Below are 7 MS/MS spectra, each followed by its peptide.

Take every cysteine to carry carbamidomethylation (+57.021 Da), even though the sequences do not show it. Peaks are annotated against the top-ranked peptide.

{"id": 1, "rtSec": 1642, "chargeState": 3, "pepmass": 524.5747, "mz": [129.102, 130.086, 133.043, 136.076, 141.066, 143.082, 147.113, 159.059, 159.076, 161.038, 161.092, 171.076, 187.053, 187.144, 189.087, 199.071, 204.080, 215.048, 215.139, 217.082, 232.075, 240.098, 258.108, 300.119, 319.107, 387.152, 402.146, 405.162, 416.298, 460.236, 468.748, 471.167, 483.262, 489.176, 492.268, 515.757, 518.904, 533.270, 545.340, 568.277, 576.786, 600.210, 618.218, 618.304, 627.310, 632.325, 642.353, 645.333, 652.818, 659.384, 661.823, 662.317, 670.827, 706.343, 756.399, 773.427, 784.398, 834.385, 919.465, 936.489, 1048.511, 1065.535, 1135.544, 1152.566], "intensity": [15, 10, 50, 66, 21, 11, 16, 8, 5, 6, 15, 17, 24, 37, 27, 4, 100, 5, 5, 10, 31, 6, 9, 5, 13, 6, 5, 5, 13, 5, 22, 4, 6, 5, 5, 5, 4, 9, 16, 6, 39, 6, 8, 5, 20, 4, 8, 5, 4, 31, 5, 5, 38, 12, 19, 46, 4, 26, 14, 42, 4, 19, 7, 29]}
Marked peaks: 129.102 (y1-H2O); 130.086 (y1-NH3); 133.043 (a1); 136.076 (Y immonium); 141.066 (internal AS-H2O); 147.113 (y1); 159.076 (internal AS); 161.092 (internal ST-CO); 171.076 (internal ST-H2O); 189.087 (internal ST); 199.071 (internal SE-H2O); 204.080 (a2); 217.082 (internal SE); 232.075 (b2); 319.107 (b3); 402.146 (b4-H2O); 405.162 (internal STSE); 416.298 (y3); 460.236 (y7-NH3^2); 468.748 (y7^2); 489.176 (b5-H2O); 518.904 (precursor-NH3^3); 533.270 (y8^2); 545.340 (y4); 568.277 (y9-NH3^2); 576.786 (y9^2); 618.218 (b6-H2O); 618.304 (y10-H2O^2); 627.310 (y10^2); 642.353 (y5-NH3); 659.384 (y5); 661.823 (y11-H2O^2); 662.317 (y11-NH3^2); 670.827 (y11^2); 706.343 (y12^2); 756.399 (y6-NH3); 773.427 (y6); 919.465 (y7-NH3); 936.489 (y7); 1048.511 (y8-NH3); 1065.535 (y8); 1135.544 (y9-NH3); 1152.566 (y9)
Best match: CASTSEYNNERLK
Est. probability: 99%
Other contenders: none in contention
Formula: C63H102N20O25S
Intensity explained: 81%
Order not shown by the fragments: R11-L12

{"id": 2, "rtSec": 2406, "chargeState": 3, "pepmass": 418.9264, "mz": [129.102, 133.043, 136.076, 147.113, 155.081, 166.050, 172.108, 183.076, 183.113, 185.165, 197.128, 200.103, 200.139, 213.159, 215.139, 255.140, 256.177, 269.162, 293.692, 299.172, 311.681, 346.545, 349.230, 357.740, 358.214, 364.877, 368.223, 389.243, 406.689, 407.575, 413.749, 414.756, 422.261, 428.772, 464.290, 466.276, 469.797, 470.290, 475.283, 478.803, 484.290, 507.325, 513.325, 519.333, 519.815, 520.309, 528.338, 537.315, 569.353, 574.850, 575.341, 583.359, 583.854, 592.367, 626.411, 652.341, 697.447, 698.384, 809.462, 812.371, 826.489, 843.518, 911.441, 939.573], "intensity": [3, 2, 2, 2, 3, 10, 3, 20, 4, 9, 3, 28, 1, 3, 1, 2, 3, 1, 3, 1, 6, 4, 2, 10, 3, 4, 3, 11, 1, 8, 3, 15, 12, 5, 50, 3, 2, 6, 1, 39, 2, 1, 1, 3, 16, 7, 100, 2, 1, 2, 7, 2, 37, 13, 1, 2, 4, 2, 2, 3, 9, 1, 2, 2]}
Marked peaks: 129.102 (y1-H2O); 147.113 (y1); 172.108 (a2); 183.076 (b2-NH3); 185.165 (internal VI-CO); 200.103 (b2); 200.139 (y2-H2O); 213.159 (internal VI); 299.172 (b3); 349.230 (y6-NH3^2); 357.740 (y6^2); 413.749 (y7-NH3^2); 422.261 (y7^2); 469.797 (y8-H2O^2); 470.290 (y8-NH3^2); 478.803 (y8^2); 513.325 (y4-NH3); 519.333 (y9-H2O^2); 528.338 (y9^2); 583.359 (y10-H2O^2); 583.854 (y10-NH3^2); 592.367 (y10^2); 626.411 (y5-NH3); 697.447 (y6-NH3); 826.489 (y7-NH3); 843.518 (y7); 939.573 (y8-NH3)
Best match: AQVIEALRRAK
Est. probability: 99%
Other contenders: none in contention
Formula: C54H99N19O15
Intensity explained: 62%
Order not shown by the fragments: A6-A10

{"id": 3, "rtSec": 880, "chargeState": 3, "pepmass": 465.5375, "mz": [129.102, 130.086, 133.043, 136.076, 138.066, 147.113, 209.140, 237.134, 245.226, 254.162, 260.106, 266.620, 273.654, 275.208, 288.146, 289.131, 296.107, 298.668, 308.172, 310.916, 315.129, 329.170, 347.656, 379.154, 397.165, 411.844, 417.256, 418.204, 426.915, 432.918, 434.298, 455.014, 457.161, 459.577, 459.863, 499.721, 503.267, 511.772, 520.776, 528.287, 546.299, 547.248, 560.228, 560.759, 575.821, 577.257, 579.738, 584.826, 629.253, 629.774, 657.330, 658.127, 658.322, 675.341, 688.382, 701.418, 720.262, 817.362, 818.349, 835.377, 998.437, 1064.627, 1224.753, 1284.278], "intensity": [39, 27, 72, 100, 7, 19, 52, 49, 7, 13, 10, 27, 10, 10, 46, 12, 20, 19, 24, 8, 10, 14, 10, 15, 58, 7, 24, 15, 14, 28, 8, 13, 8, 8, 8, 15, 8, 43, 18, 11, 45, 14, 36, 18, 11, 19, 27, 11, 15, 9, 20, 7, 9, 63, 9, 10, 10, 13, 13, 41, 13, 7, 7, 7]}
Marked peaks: 129.102 (y1-H2O); 130.086 (y1-NH3); 133.043 (C(cam) immonium); 136.076 (Y immonium); 147.113 (y1); 209.140 (a2); 237.134 (b2); 260.106 (internal VC); 273.654 (y4^2); 329.170 (y5-H2O^2); 379.154 (b3-H2O); 397.165 (b3); 417.256 (y3); 459.863 (precursor-NH3^3); 499.721 (y7^2); 528.287 (y4-H2O); 546.299 (y4); 560.228 (b4); 579.738 (y8^2); 657.330 (y5-H2O); 658.322 (y5-NH3); 675.341 (y5); 720.262 (b5); 817.362 (y6-H2O); 818.349 (y6-NH3); 835.377 (y6); 998.437 (y7)
Best match: HVCYCEENRK
Est. probability: 99%
Other contenders: none in contention
Formula: C56H87N19O19S2
Intensity explained: 61%
Order not shown by the fragments: H1-V2, N8-R9

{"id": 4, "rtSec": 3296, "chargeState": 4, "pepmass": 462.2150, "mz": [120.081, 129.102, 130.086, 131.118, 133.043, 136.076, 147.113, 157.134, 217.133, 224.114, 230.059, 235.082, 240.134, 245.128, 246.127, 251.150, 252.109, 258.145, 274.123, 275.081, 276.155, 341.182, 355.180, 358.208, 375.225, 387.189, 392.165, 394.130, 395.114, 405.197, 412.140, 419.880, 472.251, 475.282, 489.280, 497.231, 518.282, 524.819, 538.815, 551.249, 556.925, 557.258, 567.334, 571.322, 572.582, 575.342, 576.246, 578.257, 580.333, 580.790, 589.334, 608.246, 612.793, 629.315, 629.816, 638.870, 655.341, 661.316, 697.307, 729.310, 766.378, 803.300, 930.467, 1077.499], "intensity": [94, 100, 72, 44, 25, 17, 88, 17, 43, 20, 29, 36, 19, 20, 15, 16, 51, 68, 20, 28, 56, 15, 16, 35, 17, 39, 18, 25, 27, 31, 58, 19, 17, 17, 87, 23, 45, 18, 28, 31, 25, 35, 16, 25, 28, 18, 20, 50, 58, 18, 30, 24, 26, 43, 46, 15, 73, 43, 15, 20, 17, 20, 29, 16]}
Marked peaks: 120.081 (F immonium); 129.102 (y1-H2O); 130.086 (y1-NH3); 133.043 (C(cam) immonium); 147.113 (y1); 246.127 (a2); 258.145 (y2-H2O); 274.123 (b2); 276.155 (y2); 387.189 (y3-H2O); 392.165 (internal PFM(+15.99)); 405.197 (y3); 412.140 (internal CNH); 518.282 (y4); 578.257 (y13^3); 580.790 (y9-CH4SO^2); 612.793 (y9^2); 629.315 (y10-CH4SO^2); 629.816 (y10-CH4SO^2+i); 655.341 (y5); 661.316 (y10^2); 766.378 (y6-NH3); 930.467 (y7); 1077.499 (y8)
Best match: LCNHPFM(+15.99)FQHIEEK
Est. probability: 99%
Other contenders: none in contention
Formula: C82H120N22O23S2
Intensity explained: 50%
Order not shown by the fragments: N3-H4, F8-Q9

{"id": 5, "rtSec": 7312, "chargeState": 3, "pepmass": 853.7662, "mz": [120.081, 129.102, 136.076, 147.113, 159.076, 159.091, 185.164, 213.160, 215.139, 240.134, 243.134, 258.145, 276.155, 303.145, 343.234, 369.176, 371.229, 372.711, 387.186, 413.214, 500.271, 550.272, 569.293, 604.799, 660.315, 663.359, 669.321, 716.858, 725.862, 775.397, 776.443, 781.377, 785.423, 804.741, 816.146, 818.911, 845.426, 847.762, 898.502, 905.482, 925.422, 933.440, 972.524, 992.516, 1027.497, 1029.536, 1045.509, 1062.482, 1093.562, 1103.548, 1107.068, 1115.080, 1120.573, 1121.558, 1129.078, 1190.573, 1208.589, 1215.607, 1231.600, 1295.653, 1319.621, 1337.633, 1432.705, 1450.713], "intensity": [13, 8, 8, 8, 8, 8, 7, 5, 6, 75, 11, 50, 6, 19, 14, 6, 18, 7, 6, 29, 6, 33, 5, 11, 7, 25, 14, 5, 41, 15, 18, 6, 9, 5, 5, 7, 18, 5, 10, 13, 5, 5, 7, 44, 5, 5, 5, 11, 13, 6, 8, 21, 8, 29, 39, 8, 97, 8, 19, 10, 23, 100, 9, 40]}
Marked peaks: 120.081 (F immonium); 303.145 (y2); 372.711 (y6^2); 550.272 (b10-NH3^2); 785.423 (b7); 847.762 (precursor-H2O^3); 898.502 (b8); 972.524 (y8); 1029.536 (b9); 1093.562 (b19^2); 1120.573 (b20-NH3^2); 1129.078 (b20^2); 1215.607 (y10); 1231.600 (b11)
Best match: IGTRVEEIMSDLNEIDRLTAHF
Est. probability: 90%
Other contenders: none in contention
Formula: C110H179N31O37S
Intensity explained: 18%
Order not shown by the fragments: I1-E7, S10-D11, N13-E14, I15-D16, R17-T19, H21-F22

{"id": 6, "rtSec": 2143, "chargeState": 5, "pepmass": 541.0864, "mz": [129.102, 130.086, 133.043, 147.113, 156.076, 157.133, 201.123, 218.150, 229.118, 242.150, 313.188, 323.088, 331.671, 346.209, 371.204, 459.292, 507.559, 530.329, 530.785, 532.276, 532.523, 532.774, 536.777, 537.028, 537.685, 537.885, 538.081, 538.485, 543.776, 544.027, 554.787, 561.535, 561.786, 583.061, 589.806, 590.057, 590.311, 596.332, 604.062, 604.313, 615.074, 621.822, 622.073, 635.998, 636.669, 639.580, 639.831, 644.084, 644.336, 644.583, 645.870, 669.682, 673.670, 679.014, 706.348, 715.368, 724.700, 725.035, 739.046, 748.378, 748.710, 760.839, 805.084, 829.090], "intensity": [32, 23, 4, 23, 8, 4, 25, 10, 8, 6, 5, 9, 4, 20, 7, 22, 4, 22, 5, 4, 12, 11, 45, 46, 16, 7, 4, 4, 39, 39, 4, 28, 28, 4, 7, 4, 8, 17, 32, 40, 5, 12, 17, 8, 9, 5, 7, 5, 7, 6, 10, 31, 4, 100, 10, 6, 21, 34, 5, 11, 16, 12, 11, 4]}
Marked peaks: 129.102 (y1-H2O); 130.086 (y1-NH3); 133.043 (C(cam) immonium); 147.113 (y1); 201.123 (y2-NH3); 218.150 (y2); 242.150 (internal ALG); 313.188 (internal ALGA); 346.209 (y4); 371.204 (b6^2); 459.292 (y5); 530.329 (y6); 530.785 (b9-H2O^2); 537.685 (precursor-NH3^5); 537.885 (precursor-NH3^5+i); 538.081 (precursor-NH3^5+2i); 596.332 (b10^2); 635.998 (b17^3); 645.870 (b11^2); 679.014 (b18^3); 706.348 (y14^2); 724.700 (b19^3); 725.035 (b19^3+i); 748.378 (b20^3); 748.710 (b20^3+i); 805.084 (b22^3)
Best match: IEREGRHVTLVCAGRGNEHALGAAK
Est. probability: 90%
Other contenders: none in contention
Formula: C112H189N41O35S
Intensity explained: 47%
Order not shown by the fragments: I1-R6, H7-L10, C12-N17

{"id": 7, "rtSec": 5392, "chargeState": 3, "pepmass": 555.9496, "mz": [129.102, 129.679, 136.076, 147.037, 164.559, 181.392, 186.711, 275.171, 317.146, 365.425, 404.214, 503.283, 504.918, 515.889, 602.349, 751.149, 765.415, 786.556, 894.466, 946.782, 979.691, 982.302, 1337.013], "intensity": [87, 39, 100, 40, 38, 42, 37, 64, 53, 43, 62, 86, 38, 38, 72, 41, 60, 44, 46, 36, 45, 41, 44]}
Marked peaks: 129.102 (y1-H2O); 136.076 (Y immonium); 275.171 (y3); 317.146 (b4); 404.214 (y4); 503.283 (y5); 602.349 (y6); 765.415 (y7); 894.466 (y8)
Best match: TGSAIADGVEYVVEAGK
Est. probability: 90%
Other contenders: none in contention
Formula: C72H116N18O27
Intensity explained: 53%
Order not shown by the fragments: T1-A4, I5-V9, A15-K17

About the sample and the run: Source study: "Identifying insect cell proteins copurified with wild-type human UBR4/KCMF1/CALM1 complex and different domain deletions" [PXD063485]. Sampled organism(s): Trichoplusia ni. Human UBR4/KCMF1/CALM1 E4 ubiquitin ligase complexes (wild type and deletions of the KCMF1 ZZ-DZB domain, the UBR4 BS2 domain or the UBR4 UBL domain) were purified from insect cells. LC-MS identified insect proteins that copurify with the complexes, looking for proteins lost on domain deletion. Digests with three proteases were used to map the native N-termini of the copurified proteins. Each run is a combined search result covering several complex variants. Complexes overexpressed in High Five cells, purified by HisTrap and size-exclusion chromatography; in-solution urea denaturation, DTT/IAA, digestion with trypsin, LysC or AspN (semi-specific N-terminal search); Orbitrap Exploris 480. Recorded for this sample: strain: High Five cells; material: purified recombinant human UBR4/KCMF1/CALM1 complex with copurified insect proteins; extract: HisTrap affinity and size-exclusion purification. Digested with trypsin. Run on Orbitrap Exploris 480, fragmented with HCD.